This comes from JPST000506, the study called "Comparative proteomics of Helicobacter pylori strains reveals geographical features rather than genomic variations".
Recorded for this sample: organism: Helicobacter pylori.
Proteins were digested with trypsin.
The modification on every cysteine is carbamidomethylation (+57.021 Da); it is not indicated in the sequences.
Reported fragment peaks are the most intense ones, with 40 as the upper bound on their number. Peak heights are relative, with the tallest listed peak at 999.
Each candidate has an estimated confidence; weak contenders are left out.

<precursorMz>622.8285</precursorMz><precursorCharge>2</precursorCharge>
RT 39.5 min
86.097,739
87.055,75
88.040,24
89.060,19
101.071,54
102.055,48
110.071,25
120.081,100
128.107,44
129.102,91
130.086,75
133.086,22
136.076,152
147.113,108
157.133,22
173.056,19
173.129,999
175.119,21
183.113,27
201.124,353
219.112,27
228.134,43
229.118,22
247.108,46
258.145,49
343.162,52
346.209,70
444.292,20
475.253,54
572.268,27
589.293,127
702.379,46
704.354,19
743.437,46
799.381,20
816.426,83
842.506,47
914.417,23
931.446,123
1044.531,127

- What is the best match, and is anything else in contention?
  SILDNLNEAQK (99%)

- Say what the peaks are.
  86.097 (Imm-L/I); 87.055 (Imm-N); 88.040 (Imm-D); 101.071 (Imm-Q); 102.055 (Imm-E); 129.102 (y1-H2O+); 130.086 (y1-NH3+); 147.113 (y1+); 173.129 (a2+); 183.113 (b2-H2O+); 201.124 (b2+); 228.134 (int. NL); 229.118 (int. LD); 258.145 (y2-NH3+); 343.162 (int. LDN); 346.209 (y3+); 475.253 (y4+); 572.268 (y5-NH3+); 589.293 (y5+); 702.379 (y6+); 816.426 (y7+); 914.417 (y8-NH3+); 931.446 (y8+); 1044.531 (y9+)

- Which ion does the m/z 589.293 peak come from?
  m/z 589.293 represents y5+, namely the last 5 residues (NEAQK), charge 1+.

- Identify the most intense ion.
  m/z 173.129 corresponds to a2+, i.e. the first 2 residues (SI), charge 1+, minus CO.